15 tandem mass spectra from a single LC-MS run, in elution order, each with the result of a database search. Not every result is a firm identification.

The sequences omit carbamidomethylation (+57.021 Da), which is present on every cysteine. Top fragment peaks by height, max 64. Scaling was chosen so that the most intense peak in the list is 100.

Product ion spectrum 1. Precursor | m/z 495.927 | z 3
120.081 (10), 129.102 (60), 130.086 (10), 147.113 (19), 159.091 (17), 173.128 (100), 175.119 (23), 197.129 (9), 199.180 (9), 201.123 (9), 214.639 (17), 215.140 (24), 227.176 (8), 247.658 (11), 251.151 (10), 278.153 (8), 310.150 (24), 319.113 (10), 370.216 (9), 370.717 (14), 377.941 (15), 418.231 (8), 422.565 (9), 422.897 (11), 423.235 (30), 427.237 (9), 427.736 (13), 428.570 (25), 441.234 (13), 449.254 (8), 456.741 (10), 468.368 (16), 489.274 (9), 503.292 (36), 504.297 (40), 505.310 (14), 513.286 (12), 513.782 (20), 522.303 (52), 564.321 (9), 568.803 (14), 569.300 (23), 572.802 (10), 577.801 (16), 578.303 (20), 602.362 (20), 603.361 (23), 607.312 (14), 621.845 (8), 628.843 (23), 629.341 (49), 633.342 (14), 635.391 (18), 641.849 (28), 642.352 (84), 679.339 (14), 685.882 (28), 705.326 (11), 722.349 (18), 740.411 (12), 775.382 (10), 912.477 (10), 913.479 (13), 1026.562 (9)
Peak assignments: 147.11 is y1 +K, 278.15 is y2 +M, 449.25 is y3 +K(carb), 722.35 is y6 +DGT, 310.15 is b3 +TAH, 423.24 is b4 +I, 522.30 is b5 +V, 635.39 is b6 +L, 129.10 is y1-H2O, 130.09 is y1-NH3, 705.33 is y6-NH3, 504.30 is b5-H2O
Leading candidate: TAHIVLEDGTK(carb)MK
Chance of being right: 0.90
Close rivals: none
Monoisotopic mass: 1484.7657 Da
Matched intensity: 24%
Source protein: Carbamoyl-phosphate synthase [ammonia], mitochondrial (Cps1, Q8C196)
Protein's organism: Mus musculus

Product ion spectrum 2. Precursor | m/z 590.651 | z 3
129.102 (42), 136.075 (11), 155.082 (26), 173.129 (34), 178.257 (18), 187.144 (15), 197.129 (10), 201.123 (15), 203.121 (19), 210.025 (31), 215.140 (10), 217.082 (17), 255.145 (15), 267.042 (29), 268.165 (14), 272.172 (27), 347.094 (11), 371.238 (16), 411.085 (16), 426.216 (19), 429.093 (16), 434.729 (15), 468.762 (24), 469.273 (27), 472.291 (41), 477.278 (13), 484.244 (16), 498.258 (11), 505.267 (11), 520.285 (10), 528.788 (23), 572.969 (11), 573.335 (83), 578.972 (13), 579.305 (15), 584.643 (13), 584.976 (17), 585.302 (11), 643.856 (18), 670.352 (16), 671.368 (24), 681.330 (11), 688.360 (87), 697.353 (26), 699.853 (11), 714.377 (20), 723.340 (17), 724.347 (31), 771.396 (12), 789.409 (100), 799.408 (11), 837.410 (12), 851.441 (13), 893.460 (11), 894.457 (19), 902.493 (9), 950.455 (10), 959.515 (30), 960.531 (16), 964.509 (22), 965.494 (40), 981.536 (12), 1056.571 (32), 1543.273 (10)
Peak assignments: 272.17 is y2 +PR, 371.24 is y3 +V, 472.29 is y4 +T, 573.34 is y5 +T, 688.36 is y6 +D, 789.41 is y7 +T, 902.49 is y8 +L, 959.52 is y9 +G, 1056.57 is y10 +P, 528.79 is y10²⁺, 714.38 is b6, 434.73 is b8²⁺ +PG, 981.54 is b9 +L, 255.15 is y2-NH3, 670.35 is y6-H2O, 771.40 is y7-H2O, 697.35 is b6-NH3, 426.22 is b8-NH3²⁺, 964.51 is b9-NH3, 584.64 is parent-H2O³⁺, 584.98 is parent-NH3³⁺, 155.08 is internal PG, 173.13 is internal TV-CO, 187.14 is internal LT-CO, 197.13 is internal VP, 201.12 is internal TV, 215.14 is internal LT, 217.08 is internal TD, 268.17 is internal IPG
Leading candidate: KGEK(carb)DIPGLTDTTVPR
Chance of being right: 0.80
Close rivals: (carb)-KGEKDIPGLTDTTVPR 0.05; something else 0.15
Source protein: Small ribosomal subunit protein eS6 (Rps6, P62754)
Protein's organism: Mus musculus

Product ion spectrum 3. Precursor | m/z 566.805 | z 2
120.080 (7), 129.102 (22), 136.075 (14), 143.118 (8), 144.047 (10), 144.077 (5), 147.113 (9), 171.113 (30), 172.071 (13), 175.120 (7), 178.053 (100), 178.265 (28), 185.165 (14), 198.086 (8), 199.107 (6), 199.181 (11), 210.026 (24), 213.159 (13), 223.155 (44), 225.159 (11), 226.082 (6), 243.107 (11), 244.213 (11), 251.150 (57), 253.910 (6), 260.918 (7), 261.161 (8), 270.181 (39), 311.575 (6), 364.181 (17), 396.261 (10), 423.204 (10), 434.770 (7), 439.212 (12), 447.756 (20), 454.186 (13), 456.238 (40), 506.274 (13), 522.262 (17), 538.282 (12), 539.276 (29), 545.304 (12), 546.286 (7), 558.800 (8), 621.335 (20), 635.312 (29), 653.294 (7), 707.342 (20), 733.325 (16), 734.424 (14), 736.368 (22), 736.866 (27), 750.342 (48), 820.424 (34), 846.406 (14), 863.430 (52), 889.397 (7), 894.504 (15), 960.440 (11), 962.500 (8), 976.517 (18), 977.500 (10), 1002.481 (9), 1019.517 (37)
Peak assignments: 147.11 is y1 +K, 506.27 is y4 +GK(carb)M, 635.31 is y5 +E, 750.34 is y6 +D, 863.43 is y7 +L, 962.50 is y8 +V, 1019.52 is y9 +G, 171.11 is b2 +IG, 270.18 is b3 +V, 129.10 is y1-H2O, 733.33 is y6-NH3, 846.41 is y7-NH3, 1002.48 is y9-NH3, 143.12 is a2
Leading candidate: IGVLDEGK(carb)MK
Chance of being right: 0.90
Close rivals: none
Monoisotopic mass: 1131.5958 Da
Matched intensity: 28%
Source protein: Small ribosomal subunit protein uS4 (Rps9, Q6ZWN5)
Protein's organism: Mus musculus

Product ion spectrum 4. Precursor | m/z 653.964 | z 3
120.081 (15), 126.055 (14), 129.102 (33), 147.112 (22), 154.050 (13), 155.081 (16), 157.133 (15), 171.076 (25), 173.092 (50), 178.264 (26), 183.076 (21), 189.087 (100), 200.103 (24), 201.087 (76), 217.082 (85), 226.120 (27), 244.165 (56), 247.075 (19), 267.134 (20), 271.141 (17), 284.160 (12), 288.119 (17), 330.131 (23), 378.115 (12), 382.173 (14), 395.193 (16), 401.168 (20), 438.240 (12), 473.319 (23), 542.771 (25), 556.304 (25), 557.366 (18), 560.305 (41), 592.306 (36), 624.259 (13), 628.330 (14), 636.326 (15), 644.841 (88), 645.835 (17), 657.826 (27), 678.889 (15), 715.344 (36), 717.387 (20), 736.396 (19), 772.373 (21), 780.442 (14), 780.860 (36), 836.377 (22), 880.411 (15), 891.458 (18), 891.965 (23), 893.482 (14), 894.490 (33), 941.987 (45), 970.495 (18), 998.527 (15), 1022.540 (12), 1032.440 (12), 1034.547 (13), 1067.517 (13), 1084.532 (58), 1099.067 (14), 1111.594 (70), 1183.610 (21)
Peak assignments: 147.11 is y1 +K, 473.32 is y4 +LRG, 717.39 is y6 +ED, 970.50 is y9 +D(-h2o)GV, 1084.53 is y10 +N, 542.77 is y10²⁺, 1183.61 is y11 +V, 592.31 is y11²⁺, 657.83 is y12²⁺ +M, 715.34 is y13²⁺ +D, 780.86 is y14²⁺ +M, 880.41 is y16²⁺ +AQ, 201.09 is b2 +EA, 129.10 is y1-H2O, 1067.52 is y10-NH3, 836.38 is y15-NH3²⁺, 183.08 is b2-H2O, 382.17 is b4-H2O, 173.09 is a2, 271.14 is internal AAQ, 378.12 is internal MDM, 401.17 is internal GVED
Leading candidate: EAAQMDMVND(-h2o)GVEDLRGK
Chance of being right: 0.80
Close rivals: something else 0.20

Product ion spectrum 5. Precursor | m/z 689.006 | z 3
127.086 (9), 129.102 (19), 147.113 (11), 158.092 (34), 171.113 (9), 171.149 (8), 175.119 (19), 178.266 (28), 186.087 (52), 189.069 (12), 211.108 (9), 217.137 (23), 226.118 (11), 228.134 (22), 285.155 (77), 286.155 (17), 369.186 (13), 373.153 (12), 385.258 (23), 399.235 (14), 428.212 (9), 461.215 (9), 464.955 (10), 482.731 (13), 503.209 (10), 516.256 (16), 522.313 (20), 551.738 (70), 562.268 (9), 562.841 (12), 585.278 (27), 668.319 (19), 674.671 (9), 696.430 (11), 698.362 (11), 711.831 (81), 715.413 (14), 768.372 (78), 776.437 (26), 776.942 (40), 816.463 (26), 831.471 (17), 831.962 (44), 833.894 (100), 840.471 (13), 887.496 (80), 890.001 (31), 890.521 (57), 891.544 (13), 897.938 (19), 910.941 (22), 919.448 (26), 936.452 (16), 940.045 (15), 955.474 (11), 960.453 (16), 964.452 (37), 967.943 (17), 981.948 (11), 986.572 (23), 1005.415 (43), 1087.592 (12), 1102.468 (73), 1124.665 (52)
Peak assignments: 175.12 is y1 +R, 668.32 is y12²⁺, 711.83 is y13²⁺ +S, 768.37 is y14²⁺ +L, 833.89 is y15²⁺ +M, 919.45 is y16²⁺ +K(carb), 228.13 is b2 +IN, 399.24 is b3 +K(carb), 158.09 is y1-NH3, 910.94 is y16-NH3²⁺, 967.94 is y17-NH3²⁺, 211.11 is b2-NH3
Leading candidate: INK(carb)MLSCAGADRLQTGMR
Chance of being right: 0.40
Close rivals: something else 0.60

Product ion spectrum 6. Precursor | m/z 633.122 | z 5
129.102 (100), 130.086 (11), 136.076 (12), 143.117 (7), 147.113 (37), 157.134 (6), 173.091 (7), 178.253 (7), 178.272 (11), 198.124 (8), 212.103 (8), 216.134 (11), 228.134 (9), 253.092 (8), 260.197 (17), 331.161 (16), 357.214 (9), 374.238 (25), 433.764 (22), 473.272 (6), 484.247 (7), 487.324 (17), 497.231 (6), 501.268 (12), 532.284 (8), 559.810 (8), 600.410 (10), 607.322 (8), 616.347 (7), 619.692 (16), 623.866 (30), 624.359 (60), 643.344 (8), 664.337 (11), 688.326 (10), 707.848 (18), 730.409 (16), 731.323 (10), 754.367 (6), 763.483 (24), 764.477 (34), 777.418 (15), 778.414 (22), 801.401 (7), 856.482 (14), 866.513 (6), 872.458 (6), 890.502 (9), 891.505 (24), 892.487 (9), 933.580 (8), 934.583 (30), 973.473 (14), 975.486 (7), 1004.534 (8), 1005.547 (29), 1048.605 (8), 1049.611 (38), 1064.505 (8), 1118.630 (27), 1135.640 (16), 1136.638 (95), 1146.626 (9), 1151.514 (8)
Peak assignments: 147.11 is y1 +K, 607.32 is y5, 801.40 is y7 +GH, 973.47 is y9 +TA, 707.85 is y13²⁺, 228.13 is b2 +(carb)-AL, 731.32 is b6, 497.23 is b8²⁺ +VY, 129.10 is y1-H2O, 130.09 is y1-NH3, 688.33 is b12-H2O²⁺, 136.08 is imm. Y
Leading candidate: (carb)-ALNDHHVYLEGTLLKPNMVTAGHACTKK
Chance of being right: 0.35
Close rivals: something else 0.65

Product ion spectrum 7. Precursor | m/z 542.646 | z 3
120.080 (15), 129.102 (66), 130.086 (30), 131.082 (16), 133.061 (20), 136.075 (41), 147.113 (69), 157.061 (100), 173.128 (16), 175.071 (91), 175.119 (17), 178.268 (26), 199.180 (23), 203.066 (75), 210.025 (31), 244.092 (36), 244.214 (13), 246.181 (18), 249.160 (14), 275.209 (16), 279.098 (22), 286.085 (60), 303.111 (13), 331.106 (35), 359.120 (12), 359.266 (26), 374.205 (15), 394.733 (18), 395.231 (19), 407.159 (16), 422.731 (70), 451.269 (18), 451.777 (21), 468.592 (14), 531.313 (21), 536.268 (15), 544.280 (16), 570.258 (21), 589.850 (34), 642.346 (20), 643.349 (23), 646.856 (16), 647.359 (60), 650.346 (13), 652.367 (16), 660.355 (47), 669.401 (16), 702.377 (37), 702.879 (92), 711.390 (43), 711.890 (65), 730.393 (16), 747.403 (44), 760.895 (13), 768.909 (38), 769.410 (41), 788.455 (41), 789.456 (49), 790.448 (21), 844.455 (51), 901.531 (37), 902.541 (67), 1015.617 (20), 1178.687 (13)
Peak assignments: 147.11 is y1 +K, 275.21 is y2 +K, 650.35 is y5 +PYD, 747.40 is y6 +P, 374.21 is y6²⁺, 844.46 is y7 +P, 422.73 is y7²⁺, 130.09 is y1-NH3, 536.27 is y4-NH3, 652.37 is b6-NH3, 129.10 is a1, 570.26 is internal PPPYD, 136.08 is imm. Y
Leading candidate: (carb)-LKVLDGIPPPYDKK
Chance of being right: 0.30
Close rivals: something else 0.70

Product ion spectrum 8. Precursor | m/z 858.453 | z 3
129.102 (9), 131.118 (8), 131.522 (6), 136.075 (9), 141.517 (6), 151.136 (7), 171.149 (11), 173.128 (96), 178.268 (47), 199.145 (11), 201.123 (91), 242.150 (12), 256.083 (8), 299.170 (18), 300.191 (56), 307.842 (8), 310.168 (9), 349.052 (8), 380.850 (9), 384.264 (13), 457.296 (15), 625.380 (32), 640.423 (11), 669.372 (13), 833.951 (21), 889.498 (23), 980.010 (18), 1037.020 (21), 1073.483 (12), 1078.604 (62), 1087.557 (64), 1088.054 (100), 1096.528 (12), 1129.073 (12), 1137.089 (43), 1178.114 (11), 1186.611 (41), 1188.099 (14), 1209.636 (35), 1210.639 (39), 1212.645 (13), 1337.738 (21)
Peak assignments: 457.30 is y4, 625.38 is y6 +PA, 1078.60 is y10, 1209.64 is y11 +M, 1337.74 is y12 +K, 669.37 is y12²⁺, 833.95 is y15²⁺ +ESI, 980.01 is y17²⁺ +YE, 1037.02 is y18²⁺ +N, 1087.56 is y19²⁺ +T, 1137.09 is y20²⁺ +V, 1186.61 is y21²⁺ +V, 201.12 is b2 +SI, 300.19 is b3 +V, 129.10 is y1-H2O, 1178.11 is y21-NH3²⁺, 173.13 is a2, 171.15 is internal VV-CO, 199.15 is internal VV, 136.08 is imm. Y, 1088.05 is y19²⁺ 13C, 1210.64 is y11 13C
Leading candidate: SIVVTNYEESIKMPINEPAPGRK selected as M+1
Chance of being right: 0.99
Close rivals: none
Monoisotopic mass: 2571.3367 Da
Matched intensity: 76%
Source protein: 4-hydroxyphenylpyruvate dioxygenase (Hpd, P49429)
Protein's organism: Mus musculus

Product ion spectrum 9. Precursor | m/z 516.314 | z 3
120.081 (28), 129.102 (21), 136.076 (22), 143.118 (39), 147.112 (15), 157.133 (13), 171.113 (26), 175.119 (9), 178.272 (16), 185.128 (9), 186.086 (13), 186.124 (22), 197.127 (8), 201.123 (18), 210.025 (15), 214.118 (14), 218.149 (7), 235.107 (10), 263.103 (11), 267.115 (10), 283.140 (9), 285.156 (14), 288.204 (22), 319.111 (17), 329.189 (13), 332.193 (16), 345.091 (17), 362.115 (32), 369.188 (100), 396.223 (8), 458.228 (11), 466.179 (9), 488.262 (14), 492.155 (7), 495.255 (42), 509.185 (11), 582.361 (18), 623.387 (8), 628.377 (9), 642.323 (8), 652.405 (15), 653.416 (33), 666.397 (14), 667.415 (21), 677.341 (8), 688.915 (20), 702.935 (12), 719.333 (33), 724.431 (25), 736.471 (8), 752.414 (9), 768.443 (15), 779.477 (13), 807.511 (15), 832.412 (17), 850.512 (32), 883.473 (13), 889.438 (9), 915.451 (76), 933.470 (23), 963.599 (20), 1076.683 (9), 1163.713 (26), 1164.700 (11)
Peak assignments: 147.11 is y1 +K, 666.40 is y5, 779.48 is y6 +L, 850.51 is y7 +A, 963.60 is y8 +L, 1076.68 is y9 +L, 1163.71 is y10 +S, 582.36 is y10²⁺, 688.92 is y12²⁺ +NV, 724.43 is y13²⁺ +A, 171.11 is b2 +VA, 285.16 is b3 +N, 129.10 is y1-H2O, 623.39 is y11-NH3²⁺, 143.12 is a2, 136.08 is imm. Y
Leading candidate: VANVSLLALYKGK(carb)K
Chance of being right: 0.50
Close rivals: VANVSLLALYK(carb)GKK 0.35
Source protein: Small ribosomal subunit protein uS12 (Rps23, P62267)
Protein's organism: Mus musculus

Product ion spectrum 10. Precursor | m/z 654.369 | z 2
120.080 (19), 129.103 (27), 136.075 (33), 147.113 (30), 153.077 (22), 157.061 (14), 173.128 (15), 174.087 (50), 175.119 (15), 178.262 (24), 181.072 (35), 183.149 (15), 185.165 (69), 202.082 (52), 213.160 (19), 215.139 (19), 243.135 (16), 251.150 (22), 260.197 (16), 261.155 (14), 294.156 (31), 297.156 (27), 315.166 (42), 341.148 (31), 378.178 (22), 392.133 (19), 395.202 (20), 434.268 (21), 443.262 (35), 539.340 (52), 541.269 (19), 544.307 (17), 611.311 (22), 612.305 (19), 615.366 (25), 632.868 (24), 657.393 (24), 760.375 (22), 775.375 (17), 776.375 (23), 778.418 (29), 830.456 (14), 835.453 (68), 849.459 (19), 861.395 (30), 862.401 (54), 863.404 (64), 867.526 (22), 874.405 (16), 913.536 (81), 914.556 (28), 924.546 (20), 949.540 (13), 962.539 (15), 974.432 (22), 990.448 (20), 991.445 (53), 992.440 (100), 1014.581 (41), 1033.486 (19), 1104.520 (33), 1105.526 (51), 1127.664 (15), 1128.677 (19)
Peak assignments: 147.11 is y1 +K, 261.16 is y3 +GG, 913.54 is y9, 1014.58 is y10 +T, 1127.66 is y11 +L, 181.07 is b1 +(carb)-H, 294.16 is b2 +L, 395.20 is b3 +T, 129.10 is y1-H2O, 153.08 is a1, 1128.68 is y11 13C
Leading candidate: (carb)-HLTPVTLELGGK
Chance of being right: 0.35
Close rivals: something else 0.65

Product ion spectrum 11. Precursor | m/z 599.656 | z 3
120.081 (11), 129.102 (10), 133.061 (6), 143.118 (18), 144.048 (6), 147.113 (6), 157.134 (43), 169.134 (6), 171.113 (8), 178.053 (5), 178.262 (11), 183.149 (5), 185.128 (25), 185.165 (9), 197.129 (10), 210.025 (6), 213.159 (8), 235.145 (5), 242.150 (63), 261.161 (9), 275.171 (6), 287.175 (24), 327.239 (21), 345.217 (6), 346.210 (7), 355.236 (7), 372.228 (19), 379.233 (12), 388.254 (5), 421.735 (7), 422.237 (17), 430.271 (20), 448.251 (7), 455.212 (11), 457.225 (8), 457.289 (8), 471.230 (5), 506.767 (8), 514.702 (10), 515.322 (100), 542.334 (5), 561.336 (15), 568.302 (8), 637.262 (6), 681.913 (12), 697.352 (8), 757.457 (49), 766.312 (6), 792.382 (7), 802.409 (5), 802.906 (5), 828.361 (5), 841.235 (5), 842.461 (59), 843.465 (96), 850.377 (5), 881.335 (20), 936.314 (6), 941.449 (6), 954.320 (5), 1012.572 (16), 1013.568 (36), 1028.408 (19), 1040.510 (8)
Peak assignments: 448.25 is y4, 561.34 is y5 +L, 757.46 is y7 +PV, 379.23 is y7²⁺, 828.36 is b7, 941.45 is b8 +I, 471.23 is b8²⁺, 1040.51 is b9 +V, 120.08 is imm. F
Leading candidate: AGHFDK(carb)EIVPVLVSSR
Chance of being right: 0.15
Close rivals: (carb)-AGHFDKEIVPVLVSSR 0.10; something else 0.75

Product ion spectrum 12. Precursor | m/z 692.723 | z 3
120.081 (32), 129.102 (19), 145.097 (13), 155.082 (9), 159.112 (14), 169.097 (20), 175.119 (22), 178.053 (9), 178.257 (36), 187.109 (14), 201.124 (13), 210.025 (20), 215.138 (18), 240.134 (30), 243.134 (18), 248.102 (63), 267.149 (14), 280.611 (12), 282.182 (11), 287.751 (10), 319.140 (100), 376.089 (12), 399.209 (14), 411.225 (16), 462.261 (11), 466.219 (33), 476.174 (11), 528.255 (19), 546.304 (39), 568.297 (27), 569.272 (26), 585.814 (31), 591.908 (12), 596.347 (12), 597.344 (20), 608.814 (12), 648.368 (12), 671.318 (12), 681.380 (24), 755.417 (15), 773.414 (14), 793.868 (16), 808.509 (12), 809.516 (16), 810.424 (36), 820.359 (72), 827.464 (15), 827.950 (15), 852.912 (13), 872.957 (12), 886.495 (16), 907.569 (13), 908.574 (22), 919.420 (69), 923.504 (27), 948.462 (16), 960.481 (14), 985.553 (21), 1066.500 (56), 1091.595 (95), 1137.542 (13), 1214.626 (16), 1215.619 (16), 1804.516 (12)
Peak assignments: no assignments
Leading candidate: unknown

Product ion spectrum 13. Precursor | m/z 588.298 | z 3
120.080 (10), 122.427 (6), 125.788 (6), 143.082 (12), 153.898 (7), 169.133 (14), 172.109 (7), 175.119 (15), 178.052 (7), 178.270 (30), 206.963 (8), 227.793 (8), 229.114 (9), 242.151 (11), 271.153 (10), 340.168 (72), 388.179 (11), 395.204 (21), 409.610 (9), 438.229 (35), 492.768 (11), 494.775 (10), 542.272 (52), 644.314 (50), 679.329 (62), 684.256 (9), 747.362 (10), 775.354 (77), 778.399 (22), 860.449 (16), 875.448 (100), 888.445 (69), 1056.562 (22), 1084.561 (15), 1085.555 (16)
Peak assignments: 175.12 is y1 +R, 395.20 is y3 +YG, 542.27 is y4 +F, 679.33 is y5 +H, 340.17 is y5²⁺, 778.40 is y6 +V, 875.45 is y7 +P, 438.23 is y7²⁺, 494.78 is y8²⁺ +L, 271.15 is b2 +(carb)-AR, 644.31 is b5 +PEF, 775.35 is b6 +M, 388.18 is b6²⁺, 888.45 is b7 +L, 1084.56 is b9 +PV, 747.36 is a6, 860.45 is a7, 1056.56 is a9, 120.08 is imm. F, 1085.56 is b9 13C
Leading candidate: (carb)-ARPEFMLPVHFYGR
Chance of being right: 0.80
Close rivals: something else 0.20

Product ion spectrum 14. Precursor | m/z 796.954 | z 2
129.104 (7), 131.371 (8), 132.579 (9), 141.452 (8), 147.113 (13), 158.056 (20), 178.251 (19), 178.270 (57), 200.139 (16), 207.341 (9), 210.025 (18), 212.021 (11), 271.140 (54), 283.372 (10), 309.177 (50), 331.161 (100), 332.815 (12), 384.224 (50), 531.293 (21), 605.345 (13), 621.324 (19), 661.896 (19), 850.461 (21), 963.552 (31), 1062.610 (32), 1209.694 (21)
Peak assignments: 147.11 is y1 +K, 621.32 is y5, 850.46 is y7 +TK, 963.55 is y8 +I, 1062.61 is y9 +V, 1209.69 is y10 +F, 605.35 is y10²⁺, 661.90 is y11²⁺ +L, 158.06 is b1 +(carb)-N, 271.14 is b2 +I, 384.22 is b3 +L, 531.29 is b4 +F, 129.10 is y1-H2O
Leading candidate: (carb)-NILFVITKPDVYK
Chance of being right: 0.85
Close rivals: something else 0.15
Monoisotopic mass: 1591.8974 Da
Matched intensity: 50%
Source protein: Nascent polypeptide-associated complex subunit alpha (Naca, Q60817)
Protein's organism: Mus musculus

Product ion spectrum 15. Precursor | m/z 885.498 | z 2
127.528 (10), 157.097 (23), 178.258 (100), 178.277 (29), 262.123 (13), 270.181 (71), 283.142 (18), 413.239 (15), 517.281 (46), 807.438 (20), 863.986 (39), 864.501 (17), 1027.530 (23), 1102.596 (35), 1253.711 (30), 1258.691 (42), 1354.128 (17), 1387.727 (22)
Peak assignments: 517.28 is y4, 1102.60 is y9, 1258.69 is y11 +GV, 1387.73 is y12 +E, 157.10 is b1 +(carb)-L, 270.18 is b2 +L, 1253.71 is b11, 413.24 is internal LLEG
Leading candidate: (carb)-LLLEGVENKLTPCLK
Chance of being right: 0.35
Close rivals: something else 0.65

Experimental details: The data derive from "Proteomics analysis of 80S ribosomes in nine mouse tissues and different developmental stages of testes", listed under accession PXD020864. This sample is of Mus musculus origin. Sample conditions: material: liver; time: adult; extract: 80S ribosome (monosome) proteins. Cleaved with trypsin. Instrument and fragmentation method: Orbitrap Fusion Lumos, HCD.